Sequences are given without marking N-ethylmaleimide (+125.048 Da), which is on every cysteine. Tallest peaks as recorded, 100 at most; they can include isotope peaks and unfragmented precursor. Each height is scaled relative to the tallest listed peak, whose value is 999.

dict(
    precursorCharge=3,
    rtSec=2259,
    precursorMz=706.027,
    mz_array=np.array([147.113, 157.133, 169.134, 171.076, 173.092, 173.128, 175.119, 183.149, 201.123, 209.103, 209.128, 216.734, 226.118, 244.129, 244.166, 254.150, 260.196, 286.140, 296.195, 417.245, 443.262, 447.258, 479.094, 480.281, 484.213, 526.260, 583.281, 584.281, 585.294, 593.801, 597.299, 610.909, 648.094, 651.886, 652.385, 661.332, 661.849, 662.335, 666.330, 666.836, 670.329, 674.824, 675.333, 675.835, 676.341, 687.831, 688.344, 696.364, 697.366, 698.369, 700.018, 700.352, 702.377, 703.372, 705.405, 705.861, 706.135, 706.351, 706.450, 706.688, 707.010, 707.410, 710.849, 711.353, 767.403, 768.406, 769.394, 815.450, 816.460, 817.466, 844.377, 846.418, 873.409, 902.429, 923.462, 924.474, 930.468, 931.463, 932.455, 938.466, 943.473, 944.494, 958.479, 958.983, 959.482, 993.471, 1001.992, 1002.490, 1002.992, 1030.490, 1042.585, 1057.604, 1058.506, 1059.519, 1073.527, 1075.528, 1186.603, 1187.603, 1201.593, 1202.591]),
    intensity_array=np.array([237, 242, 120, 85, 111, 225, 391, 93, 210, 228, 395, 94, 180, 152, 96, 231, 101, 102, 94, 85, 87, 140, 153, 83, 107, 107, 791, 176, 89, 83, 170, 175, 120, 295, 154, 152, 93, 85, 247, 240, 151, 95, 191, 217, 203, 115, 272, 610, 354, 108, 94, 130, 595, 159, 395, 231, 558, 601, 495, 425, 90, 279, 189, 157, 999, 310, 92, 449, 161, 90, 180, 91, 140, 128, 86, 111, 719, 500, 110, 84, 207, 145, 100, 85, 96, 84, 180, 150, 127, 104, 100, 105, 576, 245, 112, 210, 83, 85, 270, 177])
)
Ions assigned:
y1 +R	175.119
y4 +SYT	526.260
y5 +G	583.281
y6 +I	696.364
y7 +A	767.403
y8 +Y	930.468
y16²⁺	958.479
y17²⁺ +S	1001.992
b2 +LS	201.123
b8	943.473
b9 +D	1058.506
b10 +K	1186.603
b10²⁺	593.801
b11²⁺ +Y	675.333
b12²⁺ +A	710.849
y17-NH3²⁺	993.471
b3-H2O	296.195
b10-NH3²⁺	585.294
b11-H2O²⁺	666.330
a2	173.128
precursor-H2O³⁺	700.018
y5 13C	584.281
b11-H2O²⁺ 13C	666.836
b11²⁺ 13C	675.835
b11²⁺ 13C2	676.341
y6 13C	697.366
y6 13C2	698.369
precursor-H2O³⁺ 13C	700.352
b12²⁺ 13C	711.353
y7 13C	768.406
y8 13C	931.463
y16²⁺ 13C	958.983
y16²⁺ 13C2	959.482
y17²⁺ 13C	1002.490
y17²⁺ 13C2	1002.992
b9 13C	1059.519
b10 13C	1187.603
Top hit: LSISREEQDKYAIGSYTR
Posterior probability: 99%
Mods: none
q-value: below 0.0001
Taxon: Rattus norvegicus
Precursor neutral mass: 2115.059 Da
Order taken from the database: I3-Q8, S15-T17

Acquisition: This one is from Rattus norvegicus. Peptides were generated by digestion with trypsin. Spectra from Q Exactive HF.